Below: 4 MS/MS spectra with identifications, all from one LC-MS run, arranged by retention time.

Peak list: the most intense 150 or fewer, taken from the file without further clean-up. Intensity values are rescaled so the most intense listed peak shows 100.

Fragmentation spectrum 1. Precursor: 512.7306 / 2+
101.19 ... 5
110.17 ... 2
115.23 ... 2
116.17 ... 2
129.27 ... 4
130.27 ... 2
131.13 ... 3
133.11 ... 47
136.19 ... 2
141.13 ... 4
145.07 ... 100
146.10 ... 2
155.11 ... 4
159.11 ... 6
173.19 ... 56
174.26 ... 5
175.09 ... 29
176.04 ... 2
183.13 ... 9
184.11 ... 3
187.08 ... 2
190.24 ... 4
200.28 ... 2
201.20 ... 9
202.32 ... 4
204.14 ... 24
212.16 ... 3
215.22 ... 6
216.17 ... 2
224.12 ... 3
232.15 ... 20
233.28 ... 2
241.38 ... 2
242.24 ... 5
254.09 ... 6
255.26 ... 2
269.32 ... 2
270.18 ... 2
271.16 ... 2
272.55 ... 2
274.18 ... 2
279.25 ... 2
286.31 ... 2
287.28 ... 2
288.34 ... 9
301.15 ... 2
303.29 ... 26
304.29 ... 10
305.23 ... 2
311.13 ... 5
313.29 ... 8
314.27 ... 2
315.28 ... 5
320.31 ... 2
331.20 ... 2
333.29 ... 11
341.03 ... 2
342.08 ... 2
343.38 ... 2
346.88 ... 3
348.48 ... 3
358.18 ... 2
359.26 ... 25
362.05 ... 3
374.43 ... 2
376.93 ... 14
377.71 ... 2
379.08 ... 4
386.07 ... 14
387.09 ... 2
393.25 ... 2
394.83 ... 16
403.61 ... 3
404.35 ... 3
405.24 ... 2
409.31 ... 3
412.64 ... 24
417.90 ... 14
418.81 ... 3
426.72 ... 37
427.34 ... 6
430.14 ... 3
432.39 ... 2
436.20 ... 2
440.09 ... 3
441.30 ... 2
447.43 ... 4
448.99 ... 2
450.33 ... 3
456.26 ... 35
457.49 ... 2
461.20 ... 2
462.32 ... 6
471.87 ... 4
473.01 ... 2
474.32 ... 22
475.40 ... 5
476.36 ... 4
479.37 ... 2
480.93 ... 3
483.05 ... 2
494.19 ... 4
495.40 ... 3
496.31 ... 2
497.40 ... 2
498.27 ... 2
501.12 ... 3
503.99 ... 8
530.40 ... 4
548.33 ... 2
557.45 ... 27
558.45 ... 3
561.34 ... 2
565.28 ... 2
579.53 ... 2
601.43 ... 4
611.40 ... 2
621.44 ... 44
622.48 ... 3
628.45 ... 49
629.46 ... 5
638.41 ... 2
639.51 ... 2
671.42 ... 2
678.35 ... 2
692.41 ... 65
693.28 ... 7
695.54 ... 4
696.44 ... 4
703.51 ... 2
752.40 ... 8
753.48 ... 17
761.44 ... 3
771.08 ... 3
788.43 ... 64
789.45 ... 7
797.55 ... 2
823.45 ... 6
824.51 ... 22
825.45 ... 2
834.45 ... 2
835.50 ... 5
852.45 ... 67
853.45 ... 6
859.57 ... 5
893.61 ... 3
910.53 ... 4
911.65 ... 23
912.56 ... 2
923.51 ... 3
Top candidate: TAC(+57.02)AM(+15.99)DAIR [very strong]
Residues the ladder does not order: none
Marked peaks:
a2 145.07
y7 852.45
y6 692.41
b2 173.19
y5 621.44
y7²⁺ 426.72
y1 175.09
y3 359.26
y4 474.32
y7-H2O²⁺ 417.90
b3 333.29
y2 288.34
p-H2O²⁺ 503.99
y6 13C 693.28
y7 13C 853.45
y4 13C 475.40
b2-H2O 155.11
y5 13C 622.48
y8 923.51
y7-H2O 834.45

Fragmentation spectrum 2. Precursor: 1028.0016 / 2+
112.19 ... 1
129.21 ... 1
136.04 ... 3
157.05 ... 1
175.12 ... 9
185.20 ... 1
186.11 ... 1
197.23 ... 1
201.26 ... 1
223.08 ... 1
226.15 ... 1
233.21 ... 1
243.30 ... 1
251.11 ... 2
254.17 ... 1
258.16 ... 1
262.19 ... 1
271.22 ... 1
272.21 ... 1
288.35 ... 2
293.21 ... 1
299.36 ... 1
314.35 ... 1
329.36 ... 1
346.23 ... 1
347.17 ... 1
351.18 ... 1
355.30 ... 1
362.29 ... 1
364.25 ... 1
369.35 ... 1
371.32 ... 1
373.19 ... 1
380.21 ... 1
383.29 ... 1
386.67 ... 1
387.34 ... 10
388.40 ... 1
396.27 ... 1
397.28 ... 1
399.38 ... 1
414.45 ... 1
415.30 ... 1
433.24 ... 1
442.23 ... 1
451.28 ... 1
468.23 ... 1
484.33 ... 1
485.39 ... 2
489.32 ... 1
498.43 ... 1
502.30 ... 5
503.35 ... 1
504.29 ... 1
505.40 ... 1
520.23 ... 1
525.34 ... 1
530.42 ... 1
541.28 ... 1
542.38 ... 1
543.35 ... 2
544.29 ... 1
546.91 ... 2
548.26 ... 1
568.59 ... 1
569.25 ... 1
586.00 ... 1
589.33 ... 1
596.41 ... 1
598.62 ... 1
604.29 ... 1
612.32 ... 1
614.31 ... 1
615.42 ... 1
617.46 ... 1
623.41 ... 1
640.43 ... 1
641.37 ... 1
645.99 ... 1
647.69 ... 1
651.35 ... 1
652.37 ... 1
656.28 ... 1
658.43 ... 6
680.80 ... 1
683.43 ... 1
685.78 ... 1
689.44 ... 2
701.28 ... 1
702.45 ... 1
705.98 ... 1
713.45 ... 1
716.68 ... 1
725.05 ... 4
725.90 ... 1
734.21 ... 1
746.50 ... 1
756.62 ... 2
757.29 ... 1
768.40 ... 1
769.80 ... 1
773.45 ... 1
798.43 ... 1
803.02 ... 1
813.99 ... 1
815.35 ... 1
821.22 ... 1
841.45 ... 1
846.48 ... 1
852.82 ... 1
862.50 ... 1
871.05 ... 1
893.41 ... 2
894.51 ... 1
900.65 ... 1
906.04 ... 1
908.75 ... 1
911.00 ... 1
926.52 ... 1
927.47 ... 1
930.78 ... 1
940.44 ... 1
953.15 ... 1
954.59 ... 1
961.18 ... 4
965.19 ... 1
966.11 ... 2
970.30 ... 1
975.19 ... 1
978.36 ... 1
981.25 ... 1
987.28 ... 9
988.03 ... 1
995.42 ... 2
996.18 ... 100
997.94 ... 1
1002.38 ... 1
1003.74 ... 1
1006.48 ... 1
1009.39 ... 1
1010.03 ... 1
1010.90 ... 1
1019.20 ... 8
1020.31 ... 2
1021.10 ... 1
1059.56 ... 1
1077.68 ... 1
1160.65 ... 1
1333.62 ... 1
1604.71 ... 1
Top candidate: YSYEASLM(+15.99)ALHDRDVIR [very strong]
Residues the ladder does not order: Y1-S2, Y3-E4, A5-D12, V15-I16
Marked peaks:
y3 387.34
y1 175.12
p-H2O²⁺ 1019.20
y5 658.43
y4 502.30
b4 543.35
b2 251.11
y4 13C 503.35
y3 13C 388.40
b4 13C 544.29

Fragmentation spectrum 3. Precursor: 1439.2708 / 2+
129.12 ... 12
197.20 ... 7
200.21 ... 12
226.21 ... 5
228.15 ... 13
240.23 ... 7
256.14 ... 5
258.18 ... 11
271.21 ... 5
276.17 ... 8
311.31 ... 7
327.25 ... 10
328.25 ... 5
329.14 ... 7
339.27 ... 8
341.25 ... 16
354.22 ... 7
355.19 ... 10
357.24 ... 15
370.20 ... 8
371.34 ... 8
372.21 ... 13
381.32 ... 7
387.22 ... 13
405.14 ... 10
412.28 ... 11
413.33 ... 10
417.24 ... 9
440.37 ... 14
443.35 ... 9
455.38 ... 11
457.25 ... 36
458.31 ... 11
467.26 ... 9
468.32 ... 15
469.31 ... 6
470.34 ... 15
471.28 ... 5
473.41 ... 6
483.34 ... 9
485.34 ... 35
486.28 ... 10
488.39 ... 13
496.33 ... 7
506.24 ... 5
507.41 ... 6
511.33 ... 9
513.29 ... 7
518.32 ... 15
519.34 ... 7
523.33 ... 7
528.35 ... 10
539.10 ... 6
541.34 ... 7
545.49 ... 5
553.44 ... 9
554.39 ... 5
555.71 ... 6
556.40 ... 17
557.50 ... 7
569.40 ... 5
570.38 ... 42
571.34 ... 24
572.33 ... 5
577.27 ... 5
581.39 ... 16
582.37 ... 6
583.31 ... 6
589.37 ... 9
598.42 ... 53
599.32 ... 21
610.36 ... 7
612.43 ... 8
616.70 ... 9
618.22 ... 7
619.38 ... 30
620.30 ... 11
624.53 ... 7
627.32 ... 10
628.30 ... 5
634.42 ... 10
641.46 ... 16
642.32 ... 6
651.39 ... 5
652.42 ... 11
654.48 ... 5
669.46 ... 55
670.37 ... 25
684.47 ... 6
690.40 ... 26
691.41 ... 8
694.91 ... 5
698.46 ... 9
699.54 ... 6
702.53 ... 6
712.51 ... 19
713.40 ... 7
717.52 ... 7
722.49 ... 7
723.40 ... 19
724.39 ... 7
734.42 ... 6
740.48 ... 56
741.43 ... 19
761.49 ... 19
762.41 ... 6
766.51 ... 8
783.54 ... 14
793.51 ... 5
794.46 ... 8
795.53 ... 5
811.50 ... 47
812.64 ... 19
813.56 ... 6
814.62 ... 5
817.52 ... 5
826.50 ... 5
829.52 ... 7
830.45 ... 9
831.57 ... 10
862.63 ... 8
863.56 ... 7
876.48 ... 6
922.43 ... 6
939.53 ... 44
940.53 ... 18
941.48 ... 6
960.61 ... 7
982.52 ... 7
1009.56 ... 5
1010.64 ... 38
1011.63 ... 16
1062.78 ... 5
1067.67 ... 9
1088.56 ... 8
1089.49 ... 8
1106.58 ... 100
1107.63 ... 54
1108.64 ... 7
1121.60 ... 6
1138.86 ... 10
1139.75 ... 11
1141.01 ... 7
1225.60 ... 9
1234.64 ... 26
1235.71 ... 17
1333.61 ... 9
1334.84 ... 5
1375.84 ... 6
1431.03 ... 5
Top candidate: KENIIAAAQAGASGYVVKPFTAATLEEK [very strong]
Residues the ladder does not order: K1-E2, A12-S13, G14-V17, E27-K28
Marked peaks:
y10 1106.58
b7 740.48
b6 669.46
y10 13C 1107.63
b5 598.42
b8 811.50
b9 939.53
a5 570.38
b10 1010.64
a4 457.25
b4 485.34
y5 619.38
y6 690.40
y11 1234.64
b6 13C 670.37
b5 13C 599.32
b8 13C 812.64
b7 13C 741.43
y7 761.49
a7 712.51
b7-NH3 or b15²⁺ 723.40
b9 13C 940.53
y11 13C 1235.71
a6 641.46
b10 13C 1011.63
b5-NH3 581.39
y4 518.32
b4-NH3 468.32
a8 783.54
y3-H2O 387.22
b3 372.21
y1-H2O 129.12
b6-NH3 652.42
b2 258.18
y5 13C 620.30
b3-NH3 355.19
b4 13C 486.28
y3 405.14
b4-H2O 467.26
b13 1225.60
b11 1067.67
y2 276.17
b8-NH3 794.46
y8 862.63
y6 13C 691.41
b2-H2O 240.23
y4 13C 519.34
a10 982.52
b3-H2O 354.22
b7-H2O 722.49
y7 13C 762.41
b12-NH3 1121.60
b4-NH3 13C 469.31
b5-NH3 13C 582.37
b8-H2O 793.51
b6-H2O 651.39
y9 1009.56

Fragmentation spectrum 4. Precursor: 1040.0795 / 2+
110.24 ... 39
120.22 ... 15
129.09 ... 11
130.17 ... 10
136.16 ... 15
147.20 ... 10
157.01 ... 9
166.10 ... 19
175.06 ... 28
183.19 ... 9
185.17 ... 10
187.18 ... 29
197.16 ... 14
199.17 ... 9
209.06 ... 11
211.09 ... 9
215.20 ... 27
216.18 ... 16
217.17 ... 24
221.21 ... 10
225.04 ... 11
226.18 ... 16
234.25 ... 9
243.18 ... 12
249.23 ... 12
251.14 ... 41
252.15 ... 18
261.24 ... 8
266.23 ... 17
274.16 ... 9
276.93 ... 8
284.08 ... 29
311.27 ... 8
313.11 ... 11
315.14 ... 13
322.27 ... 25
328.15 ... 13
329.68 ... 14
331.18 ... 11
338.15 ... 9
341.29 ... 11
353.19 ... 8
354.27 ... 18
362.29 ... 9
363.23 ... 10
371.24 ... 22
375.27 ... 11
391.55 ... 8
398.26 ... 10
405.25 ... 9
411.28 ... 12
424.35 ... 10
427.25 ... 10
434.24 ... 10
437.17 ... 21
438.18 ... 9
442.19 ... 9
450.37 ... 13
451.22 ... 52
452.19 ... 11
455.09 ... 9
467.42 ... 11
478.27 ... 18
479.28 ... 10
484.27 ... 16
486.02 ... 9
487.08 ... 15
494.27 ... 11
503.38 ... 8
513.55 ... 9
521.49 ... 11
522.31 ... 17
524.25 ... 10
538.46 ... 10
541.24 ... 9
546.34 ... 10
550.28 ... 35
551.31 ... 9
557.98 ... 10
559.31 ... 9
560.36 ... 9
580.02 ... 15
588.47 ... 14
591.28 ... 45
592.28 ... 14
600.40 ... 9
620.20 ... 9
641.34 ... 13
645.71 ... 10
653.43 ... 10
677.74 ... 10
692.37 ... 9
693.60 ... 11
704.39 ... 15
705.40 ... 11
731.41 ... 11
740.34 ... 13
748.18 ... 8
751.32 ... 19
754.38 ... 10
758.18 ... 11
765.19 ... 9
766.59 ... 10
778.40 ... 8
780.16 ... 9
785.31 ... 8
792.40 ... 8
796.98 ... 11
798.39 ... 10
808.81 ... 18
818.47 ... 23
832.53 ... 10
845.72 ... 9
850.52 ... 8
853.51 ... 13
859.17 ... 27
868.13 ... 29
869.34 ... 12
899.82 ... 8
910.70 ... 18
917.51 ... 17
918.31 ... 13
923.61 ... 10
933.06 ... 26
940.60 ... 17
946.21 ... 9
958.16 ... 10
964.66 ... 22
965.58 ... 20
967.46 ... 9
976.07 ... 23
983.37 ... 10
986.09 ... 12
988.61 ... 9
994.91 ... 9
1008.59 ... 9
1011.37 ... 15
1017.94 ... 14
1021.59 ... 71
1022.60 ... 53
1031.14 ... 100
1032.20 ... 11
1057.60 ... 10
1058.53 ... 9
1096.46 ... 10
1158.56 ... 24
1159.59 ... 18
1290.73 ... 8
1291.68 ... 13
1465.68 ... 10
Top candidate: GMAGGLIAIRPPVGSAFLSHK [very strong]
Residues the ladder does not order: G1-L6, A8-R10, P11-G14, S15-F17
Marked peaks:
p-H2O²⁺ 1031.14
imm(H) 110.24
y2 284.08
y3 371.24
b10 940.60
y4 484.27
b6 487.08
imm(F) 120.22
y1-H2O 129.09
y1 147.20
b8-H2O 653.43
b7 600.40
b14 1290.73

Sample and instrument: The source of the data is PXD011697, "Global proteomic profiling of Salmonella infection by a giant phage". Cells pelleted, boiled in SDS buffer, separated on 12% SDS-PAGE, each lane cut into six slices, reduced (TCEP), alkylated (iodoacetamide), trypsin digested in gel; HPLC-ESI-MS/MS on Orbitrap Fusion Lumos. The sample: organism: Salmonella enterica serovar Typhimurium; material: cells; medium: M9CA medium with glucose. The proteins underwent trypsin digestion. Data acquired on Orbitrap Fusion Lumos. Fragment m/z values are accurate only to about 0.5.